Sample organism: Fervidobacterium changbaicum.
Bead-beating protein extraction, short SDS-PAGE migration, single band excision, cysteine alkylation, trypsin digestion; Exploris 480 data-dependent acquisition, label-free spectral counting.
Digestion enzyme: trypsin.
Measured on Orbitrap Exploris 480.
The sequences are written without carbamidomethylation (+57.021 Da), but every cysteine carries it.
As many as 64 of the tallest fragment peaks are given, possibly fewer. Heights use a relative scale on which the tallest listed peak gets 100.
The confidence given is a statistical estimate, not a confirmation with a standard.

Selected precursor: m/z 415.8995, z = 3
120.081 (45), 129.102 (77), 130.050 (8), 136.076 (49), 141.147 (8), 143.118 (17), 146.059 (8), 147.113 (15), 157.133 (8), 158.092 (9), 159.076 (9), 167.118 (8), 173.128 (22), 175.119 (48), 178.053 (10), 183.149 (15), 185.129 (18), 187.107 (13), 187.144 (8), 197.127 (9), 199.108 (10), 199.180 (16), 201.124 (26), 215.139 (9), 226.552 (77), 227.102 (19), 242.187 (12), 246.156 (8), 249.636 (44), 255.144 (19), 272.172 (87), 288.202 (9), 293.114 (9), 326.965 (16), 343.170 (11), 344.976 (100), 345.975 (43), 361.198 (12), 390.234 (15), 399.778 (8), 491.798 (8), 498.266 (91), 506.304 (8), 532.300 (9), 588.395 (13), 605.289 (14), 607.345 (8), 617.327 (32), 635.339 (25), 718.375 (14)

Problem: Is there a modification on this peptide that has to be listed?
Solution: No modification to report.

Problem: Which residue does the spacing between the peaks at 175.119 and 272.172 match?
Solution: A gap of 97.053 fits proline (P), residue mass 97.053.

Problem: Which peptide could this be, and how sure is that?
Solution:
- KLYETIPEPR: 99%

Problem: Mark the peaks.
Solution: 136.076 is imm(Y), 158.092 is y1-NH3, 175.119 is y1, 242.187 is b2, 249.636 is y4++, 255.144 is y2-NH3, 272.172 is y2, 498.266 is y4, 607.345 is a5, 617.327 is b5-H2O, 635.339 is b5

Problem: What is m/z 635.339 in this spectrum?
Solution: m/z: 635.339 | Ion: b5 | Description: the first 5 residues (KLYET), charge 1+

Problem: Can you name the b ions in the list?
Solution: b2 and b5.

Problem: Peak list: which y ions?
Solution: y1, y2 and y4.